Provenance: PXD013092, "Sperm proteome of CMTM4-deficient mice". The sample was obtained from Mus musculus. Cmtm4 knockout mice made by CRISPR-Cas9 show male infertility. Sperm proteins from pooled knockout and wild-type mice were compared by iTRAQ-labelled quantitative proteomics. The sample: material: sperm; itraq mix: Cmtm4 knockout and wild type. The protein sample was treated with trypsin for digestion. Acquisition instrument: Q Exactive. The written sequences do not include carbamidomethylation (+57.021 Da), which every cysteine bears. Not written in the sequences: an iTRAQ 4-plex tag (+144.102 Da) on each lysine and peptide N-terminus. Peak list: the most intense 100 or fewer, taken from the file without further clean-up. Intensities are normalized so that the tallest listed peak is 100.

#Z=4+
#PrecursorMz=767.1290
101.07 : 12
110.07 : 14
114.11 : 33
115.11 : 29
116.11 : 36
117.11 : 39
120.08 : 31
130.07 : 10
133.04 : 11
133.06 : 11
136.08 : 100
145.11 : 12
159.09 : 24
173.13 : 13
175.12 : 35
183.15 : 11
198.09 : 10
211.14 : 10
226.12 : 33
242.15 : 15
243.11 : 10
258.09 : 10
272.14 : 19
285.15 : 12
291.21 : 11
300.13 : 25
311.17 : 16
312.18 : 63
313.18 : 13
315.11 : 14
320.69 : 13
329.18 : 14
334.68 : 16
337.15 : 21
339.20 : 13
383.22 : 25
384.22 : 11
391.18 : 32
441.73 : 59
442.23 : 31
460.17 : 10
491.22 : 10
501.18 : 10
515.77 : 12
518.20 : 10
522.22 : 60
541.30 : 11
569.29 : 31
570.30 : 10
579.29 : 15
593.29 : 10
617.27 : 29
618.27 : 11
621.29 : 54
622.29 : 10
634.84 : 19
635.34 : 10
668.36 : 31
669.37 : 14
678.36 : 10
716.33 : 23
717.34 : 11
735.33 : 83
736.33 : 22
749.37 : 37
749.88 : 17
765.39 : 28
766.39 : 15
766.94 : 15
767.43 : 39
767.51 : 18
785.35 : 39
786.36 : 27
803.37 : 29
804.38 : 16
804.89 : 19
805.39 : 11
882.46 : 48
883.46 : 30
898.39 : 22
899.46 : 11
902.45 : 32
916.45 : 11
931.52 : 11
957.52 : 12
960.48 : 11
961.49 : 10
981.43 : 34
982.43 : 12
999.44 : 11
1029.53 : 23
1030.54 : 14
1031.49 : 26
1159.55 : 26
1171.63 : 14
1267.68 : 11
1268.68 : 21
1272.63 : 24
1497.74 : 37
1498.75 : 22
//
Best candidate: MDMVNYTIQSLQPQLQEHSVQFER - high
Elemental formula: C130[13C]3H209N36[15N]O42S2 | Calculated monoisotopic mass: 3064.4868 Da | Intensity explained: 49% | Cleavages seen: 16 of 23 | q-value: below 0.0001 | Protein: T-complex protein 11 (Tcp11, Q01755) | Protein's organism: Mus musculus | Neutral mass: 3064.487 Da
Assigned peaks:
| m/z | ion |
|---|---|
| 101.07 | imm Q |
| 110.07 | imm H |
| 114.11 | reporter |
| 115.11 | reporter |
| 116.11 | reporter |
| 117.11 | reporter |
| 120.08 | imm F |
| 136.08 | imm Y |
| 145.11 | cleaved tag |
| 175.12 | y1+ |
| 226.12 | y3++ |
| 242.15 | int. IQ |
| 311.17 | int. IQS-H2O |
| 329.18 | int. IQS |
| 339.20 | int. LQP |
| 391.18 | b2+ |
| 522.22 | b3+ |
| 579.29 | y4+ |
| 593.29 | a4+ |
| 621.29 | b4+ |
| 622.29 | b4+ 13C |
| 678.36 | y5+ |
| 735.33 | b5+ |
| 736.33 | b5+ 13C |
| 749.37 | y12++ |
| 749.88 | y12++ 13C |
| 765.39 | y6+ |
| 766.39 | y6+ 13C |
| 804.89 | y13-NH3++ |
| 898.39 | b6+ |
| 902.45 | y7+ |
| 981.43 | b7-H2O+ |
| 982.43 | b7-H2O+ 13C |
| 999.44 | b7+ |
| 1031.49 | y8+ |
| 1159.55 | y9+ |
| 1272.63 | y10+ |
| 1497.74 | y12+ |
| 1498.75 | y12+ 13C |